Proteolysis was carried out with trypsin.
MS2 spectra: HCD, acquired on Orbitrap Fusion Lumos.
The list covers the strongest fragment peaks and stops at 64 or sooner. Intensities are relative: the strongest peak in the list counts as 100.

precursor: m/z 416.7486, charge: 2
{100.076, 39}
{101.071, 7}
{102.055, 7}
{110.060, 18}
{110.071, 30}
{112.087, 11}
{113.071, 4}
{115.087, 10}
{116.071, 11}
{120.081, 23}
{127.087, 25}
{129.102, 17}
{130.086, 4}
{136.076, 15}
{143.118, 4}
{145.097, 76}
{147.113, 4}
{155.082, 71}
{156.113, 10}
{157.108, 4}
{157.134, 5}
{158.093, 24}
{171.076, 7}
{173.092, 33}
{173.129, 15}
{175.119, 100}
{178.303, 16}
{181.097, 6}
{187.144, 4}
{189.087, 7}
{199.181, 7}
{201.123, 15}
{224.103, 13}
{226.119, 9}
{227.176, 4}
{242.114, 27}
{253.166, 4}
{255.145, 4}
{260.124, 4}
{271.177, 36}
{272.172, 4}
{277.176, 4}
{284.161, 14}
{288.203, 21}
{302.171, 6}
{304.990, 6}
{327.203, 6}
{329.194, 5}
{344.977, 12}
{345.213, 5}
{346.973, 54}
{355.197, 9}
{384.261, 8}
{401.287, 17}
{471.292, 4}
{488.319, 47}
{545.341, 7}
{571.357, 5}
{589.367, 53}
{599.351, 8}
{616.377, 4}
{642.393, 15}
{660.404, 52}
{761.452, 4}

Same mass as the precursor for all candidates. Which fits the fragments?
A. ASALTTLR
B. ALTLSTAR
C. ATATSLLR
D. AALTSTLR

C, sequence ATATSLLR. Series b and y, matched ions: 3 for A, 2 for B, 8 for C and 3 for D.

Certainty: secure, 99%
Explained peaks:
112.087 immonium R-NH3
145.097 a(2)
155.082 b(2)-H2O
157.108 y(1)-H2O
158.093 y(1)-NH3
171.076 internal-TS-H2O
173.092 b(2)
173.129 internal-SL-CO
175.119 y(1)
189.087 internal-TS
199.181 internal-LL-CO
201.123 internal-SL
226.119 b(3)-H2O
227.176 internal-LL
242.114 internal-ATS-H2O
260.124 internal-ATS
271.177 y(2)-NH3
284.161 internal-TSL-H2O
288.203 y(2)
302.171 internal-TSL
384.261 y(3)-NH3
401.287 y(3)
471.292 y(4)-NH3
488.319 y(4)
571.357 y(5)-H2O
589.367 y(5)
642.393 y(6)-H2O
660.404 y(6)
761.452 y(7)